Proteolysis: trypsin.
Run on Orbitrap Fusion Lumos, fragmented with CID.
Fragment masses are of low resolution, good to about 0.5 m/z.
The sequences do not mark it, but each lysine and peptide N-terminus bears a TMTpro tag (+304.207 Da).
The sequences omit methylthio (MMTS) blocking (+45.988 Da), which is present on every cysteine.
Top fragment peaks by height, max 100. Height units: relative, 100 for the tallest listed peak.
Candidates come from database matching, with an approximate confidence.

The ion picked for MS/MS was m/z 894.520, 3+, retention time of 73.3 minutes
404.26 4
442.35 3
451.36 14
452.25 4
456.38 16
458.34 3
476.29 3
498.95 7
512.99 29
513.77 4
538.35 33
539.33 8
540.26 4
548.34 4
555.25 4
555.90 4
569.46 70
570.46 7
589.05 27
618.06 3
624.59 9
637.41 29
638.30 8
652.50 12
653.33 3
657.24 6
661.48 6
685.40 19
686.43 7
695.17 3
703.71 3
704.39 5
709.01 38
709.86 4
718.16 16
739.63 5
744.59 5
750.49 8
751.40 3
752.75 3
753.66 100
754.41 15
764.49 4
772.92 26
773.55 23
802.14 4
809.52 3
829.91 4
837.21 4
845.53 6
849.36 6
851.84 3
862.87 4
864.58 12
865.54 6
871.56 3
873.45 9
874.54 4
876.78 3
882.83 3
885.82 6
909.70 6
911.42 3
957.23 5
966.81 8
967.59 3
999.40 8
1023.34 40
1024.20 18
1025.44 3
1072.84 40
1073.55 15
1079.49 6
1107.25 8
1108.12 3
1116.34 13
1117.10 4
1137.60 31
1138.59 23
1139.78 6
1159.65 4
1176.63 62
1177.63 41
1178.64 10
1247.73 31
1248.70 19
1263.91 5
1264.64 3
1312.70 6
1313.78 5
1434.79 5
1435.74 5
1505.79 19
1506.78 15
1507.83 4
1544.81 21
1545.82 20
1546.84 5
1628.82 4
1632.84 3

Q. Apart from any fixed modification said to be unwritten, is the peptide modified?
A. Nope.

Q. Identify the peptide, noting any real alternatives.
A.
1. VGSHPELLPSIAPSQNLVSK - secure, 99%

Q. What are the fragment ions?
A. 753.66 -> b12^2+, 569.46 -> b8^2+, 1176.63 -> y8, 1177.63 -> y8 M+1, 1072.84 -> b18^2+, 1023.34 -> b17^2+, 709.01 -> b11-H2O^2+, 538.35 -> y2, 1247.73 -> y9, 1137.60 -> b8, 637.41 -> y3, 512.99 -> b7^2+, 589.05 -> y8^2+, 772.92 -> y12^2+, 1138.59 -> b8 M+1, 1544.81 -> y12, 1545.82 -> y12 M+1, 1505.79 -> b12, 685.40 -> b4, 1248.70 -> y9 M+1, 456.38 -> b6^2+, 718.16 -> b11^2+, 1506.78 -> b12 M+1, 451.36 -> y1, 1116.34 -> b19^2+, 864.58 -> y5, 652.50 -> b10-H2O^2+, 624.59 -> y9^2+, 999.40 -> y16^2+, 750.49 -> y4, 966.81 -> b16^2+, 539.33 -> y2 M+1, 638.30 -> y3 M+1, 686.43 -> b4 M+1, 661.48 -> b10^2+, 1079.49 -> y7, 865.54 -> y5 M+1, 845.53 -> b14^2+, 1434.79 -> b11, 404.26 -> b1, 1159.65 -> y8-NH3, 548.34 -> b3, 452.25 -> y1 M+1, 751.40 -> y4 M+1, 911.42 -> b6

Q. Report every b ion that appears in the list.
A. b1, b3, b4, b6, b7, b8, b10, b11, b12, b14, b16, b17, b18 and b19.

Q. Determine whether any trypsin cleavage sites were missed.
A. It has none.

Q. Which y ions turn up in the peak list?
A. y1, y2, y3, y4, y5, y7, y8, y9, y12 and y16.

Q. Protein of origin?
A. Nuclear receptor coactivator 6 (NCOA6, Q14686), residues 1954 to 1973.